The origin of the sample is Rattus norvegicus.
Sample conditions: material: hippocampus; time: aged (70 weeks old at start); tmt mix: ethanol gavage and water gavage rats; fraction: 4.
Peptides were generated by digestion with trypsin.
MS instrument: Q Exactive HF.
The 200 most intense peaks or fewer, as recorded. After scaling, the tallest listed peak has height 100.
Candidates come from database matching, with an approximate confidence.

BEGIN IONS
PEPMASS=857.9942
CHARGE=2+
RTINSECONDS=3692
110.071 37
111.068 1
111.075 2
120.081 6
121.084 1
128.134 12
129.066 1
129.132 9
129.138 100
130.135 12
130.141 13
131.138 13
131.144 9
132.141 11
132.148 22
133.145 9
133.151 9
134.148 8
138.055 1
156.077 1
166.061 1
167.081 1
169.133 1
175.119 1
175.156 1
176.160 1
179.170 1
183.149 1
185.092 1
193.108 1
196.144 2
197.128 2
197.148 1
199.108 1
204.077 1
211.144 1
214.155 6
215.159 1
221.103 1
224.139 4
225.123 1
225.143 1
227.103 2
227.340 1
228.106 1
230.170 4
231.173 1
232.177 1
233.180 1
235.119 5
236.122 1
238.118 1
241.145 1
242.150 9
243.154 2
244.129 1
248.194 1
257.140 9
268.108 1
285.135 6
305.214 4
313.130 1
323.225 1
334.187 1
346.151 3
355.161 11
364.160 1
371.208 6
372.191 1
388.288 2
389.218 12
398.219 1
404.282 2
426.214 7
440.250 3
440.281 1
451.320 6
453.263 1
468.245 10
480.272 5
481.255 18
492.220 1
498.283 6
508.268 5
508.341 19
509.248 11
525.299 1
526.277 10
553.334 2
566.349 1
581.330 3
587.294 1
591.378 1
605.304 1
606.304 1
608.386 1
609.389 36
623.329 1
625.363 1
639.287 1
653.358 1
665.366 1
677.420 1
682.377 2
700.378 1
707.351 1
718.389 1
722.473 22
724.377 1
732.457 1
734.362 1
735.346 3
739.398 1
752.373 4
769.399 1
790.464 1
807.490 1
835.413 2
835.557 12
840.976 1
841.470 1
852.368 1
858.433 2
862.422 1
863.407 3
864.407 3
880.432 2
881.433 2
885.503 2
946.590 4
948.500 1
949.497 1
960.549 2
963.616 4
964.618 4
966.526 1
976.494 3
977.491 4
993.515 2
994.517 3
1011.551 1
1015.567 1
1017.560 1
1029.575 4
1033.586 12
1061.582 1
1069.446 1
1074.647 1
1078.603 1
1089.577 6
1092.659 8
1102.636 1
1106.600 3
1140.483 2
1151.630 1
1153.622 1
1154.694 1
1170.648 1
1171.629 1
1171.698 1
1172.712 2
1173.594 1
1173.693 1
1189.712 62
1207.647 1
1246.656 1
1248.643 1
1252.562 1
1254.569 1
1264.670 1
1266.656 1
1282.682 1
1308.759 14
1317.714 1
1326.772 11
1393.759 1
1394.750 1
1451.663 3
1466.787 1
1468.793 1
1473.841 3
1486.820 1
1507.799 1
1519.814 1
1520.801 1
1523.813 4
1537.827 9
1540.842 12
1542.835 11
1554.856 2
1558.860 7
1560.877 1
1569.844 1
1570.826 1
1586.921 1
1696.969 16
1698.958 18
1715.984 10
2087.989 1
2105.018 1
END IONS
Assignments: imm. H at 110.071, imm. H M+1 at 111.075, imm. F at 120.081, imm. F M+1 at 121.084, tag reporter at 128.134, tag reporter at 129.132, tag reporter at 129.138, tag reporter at 130.135, tag reporter at 130.141, tag reporter at 131.138, tag reporter at 131.144, tag reporter at 132.141, tag reporter at 132.148, tag reporter at 133.145, tag reporter at 133.151, tag reporter at 134.148, PE-CO internal at 199.108, a2 at 214.155, a2 M+1 at 215.159, b2-H2O at 224.139, b2-NH3 at 225.123, b2-H2O M+1 at 225.143, PE internal at 227.103, PE internal M+1 at 228.106, HP internal at 235.119, HP internal M+1 at 236.122, b2 at 242.150, b2 M+1 at 243.154, FH-CO internal at 257.140, FH internal at 285.135, cleaved tag at 305.214, HPE-H2O internal at 346.151, PEQ internal at 355.161, HPE internal at 364.160, b3-H2O at 371.208, b3-NH3 at 372.191, b3 at 389.218, LFH internal at 398.219, y1 at 451.320, PEQL internal at 468.245, HPEQ internal at 492.220, a4 at 498.283, b4-H2O at 508.268, y2 at 508.341, b4-NH3 at 509.248, b4 at 526.277, PEQLI internal at 581.330, y3-H2O at 591.378, b5-NH3 at 606.304, y3 at 609.389, b5 at 623.329, PEQLIT internal at 682.377, y4 at 722.473, a6 at 724.377, b6-H2O at 734.362, b6-NH3 at 735.346, b6 at 752.373, y5 at 835.557, b7-H2O at 862.422, b7-NH3 at 863.407, b7-NH3 M+1 at 864.407, b7 at 880.432, y6-NH3 at 946.590, y6 at 963.616, y6 M+1 at 964.618, b8-NH3 at 976.494, b8 at 993.515, y7-H2O at 1074.647, a9 at 1078.603, b9-NH3 at 1089.577, y7 at 1092.659, b9 at 1106.600, y8-H2O at 1171.698, y8 at 1189.712, b10 at 1207.647, b11-H2O at 1246.656, b11 at 1264.670, y9-H2O at 1308.759, y9 at 1326.772, y10 at 1473.841, y11 at 1586.921
Top hit: QLFHPEQLITGK(tmtpro)
Est. probability: 99%
Elemental formula: C73[13C]7H128N18[15N]2O21
Monoisotopic mass: 1713.9738 Da
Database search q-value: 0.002
Neutral mass: 1713.974 Da